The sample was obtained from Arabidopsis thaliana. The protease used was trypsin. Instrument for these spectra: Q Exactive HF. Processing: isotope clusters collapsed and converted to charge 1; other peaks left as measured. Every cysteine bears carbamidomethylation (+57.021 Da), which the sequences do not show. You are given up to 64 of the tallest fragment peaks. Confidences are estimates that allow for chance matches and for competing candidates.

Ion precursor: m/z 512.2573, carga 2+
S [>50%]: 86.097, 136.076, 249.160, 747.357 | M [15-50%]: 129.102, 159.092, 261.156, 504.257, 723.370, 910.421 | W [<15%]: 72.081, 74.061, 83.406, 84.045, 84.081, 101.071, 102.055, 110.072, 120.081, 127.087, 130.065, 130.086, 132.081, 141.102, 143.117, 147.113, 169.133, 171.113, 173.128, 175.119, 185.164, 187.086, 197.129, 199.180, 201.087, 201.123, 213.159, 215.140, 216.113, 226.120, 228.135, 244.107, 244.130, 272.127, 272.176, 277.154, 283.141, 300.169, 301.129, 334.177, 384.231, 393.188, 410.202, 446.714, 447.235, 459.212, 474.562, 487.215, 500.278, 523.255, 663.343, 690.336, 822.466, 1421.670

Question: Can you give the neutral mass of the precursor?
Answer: 1022.500 Da = 2 × (m/z − 1.00728).

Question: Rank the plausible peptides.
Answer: LYGWGWNK
Posterior probability: 0.99
Not ruled out: n/a

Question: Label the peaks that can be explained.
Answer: immonium K-NH3 at 84.081, immonium L/I at 86.097, y1-H2O at 129.102, y1-NH3 at 130.086, immonium Y at 136.076, y1 at 147.113, immonium W at 159.092, internal GW-CO at 216.113, internal GW at 244.107, y2-NH3 at 244.130, a2 at 249.160, y2 at 261.156, b2 at 277.154, internal WN at 301.129, b3 at 334.177, y3 at 447.235, y4 at 504.257, y5 at 690.336, y6 at 747.357, y7 at 910.421

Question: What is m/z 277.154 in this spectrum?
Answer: The peak at m/z 277.154 is the ion b2, which here means the first 2 residues (LY), charge 1+.

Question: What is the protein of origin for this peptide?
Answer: Ultraviolet-B receptor UVR8 (UVR8, Q9FN03), residues 297 to 304.

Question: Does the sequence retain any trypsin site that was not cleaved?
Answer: The peptide contains none.

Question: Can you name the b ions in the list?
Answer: b2 and b3.